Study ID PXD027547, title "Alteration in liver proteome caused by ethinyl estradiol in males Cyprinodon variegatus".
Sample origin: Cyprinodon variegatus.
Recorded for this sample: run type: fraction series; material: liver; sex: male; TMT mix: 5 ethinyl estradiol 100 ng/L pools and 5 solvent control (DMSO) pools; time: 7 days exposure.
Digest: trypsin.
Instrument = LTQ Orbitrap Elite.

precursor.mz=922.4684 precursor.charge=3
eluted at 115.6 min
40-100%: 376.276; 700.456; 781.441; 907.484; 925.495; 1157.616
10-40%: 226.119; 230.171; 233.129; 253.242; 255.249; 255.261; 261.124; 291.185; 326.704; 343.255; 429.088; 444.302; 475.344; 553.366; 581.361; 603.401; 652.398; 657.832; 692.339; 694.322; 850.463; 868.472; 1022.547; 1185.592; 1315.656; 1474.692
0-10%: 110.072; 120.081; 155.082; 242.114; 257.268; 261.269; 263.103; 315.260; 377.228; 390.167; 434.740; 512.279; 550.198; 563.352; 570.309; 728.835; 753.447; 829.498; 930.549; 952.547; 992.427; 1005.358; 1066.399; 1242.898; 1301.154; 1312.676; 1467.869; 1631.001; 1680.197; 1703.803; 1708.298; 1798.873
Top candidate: (tmt)-ITHAESGPYEC(cam)VFDTEPQVK(tmt) 99%
Modified residues: a TMT 6/10/11-plex tag on the N-terminus, carbamidomethylation on C11 and a TMT 6/10/11-plex tag on K20
Chemical formula: C117[13C]8H191N27[15N]2O39S
Monoisotopic mass: 2764.3784 Da
Matched intensity: 68%
Cleavages seen: 16 of 19
Order taken from the database: Y9-E10, V12-D14
Peak annotations:
110.072 → imm H
120.081 → imm F
155.082 → internal GP
226.119 → internal PQ
230.171 → cleaved tag
233.129 → internal PY-CO
242.114 → internal SGP
261.124 → internal PY
263.103 → internal FD
291.185 → b3²⁺
315.260 → a1
326.704 → b4²⁺
343.255 → b1
376.276 → y1
390.167 → internal PYE
434.740 → b6²⁺
444.302 → b2
475.344 → y2
550.198 → internal PYEC(cam)
553.366 → a3
563.352 → b3-H2O
581.361 → b3
603.401 → y3
652.398 → b4
657.832 → b10²⁺
700.456 → y4
728.835 → b11-H2O²⁺
753.447 → a5
781.441 → b5
829.498 → y5
850.463 → b6-H2O
868.472 → b6
907.484 → b7-H2O
925.495 → b7
930.549 → y6
1022.547 → b8
1474.692 → b11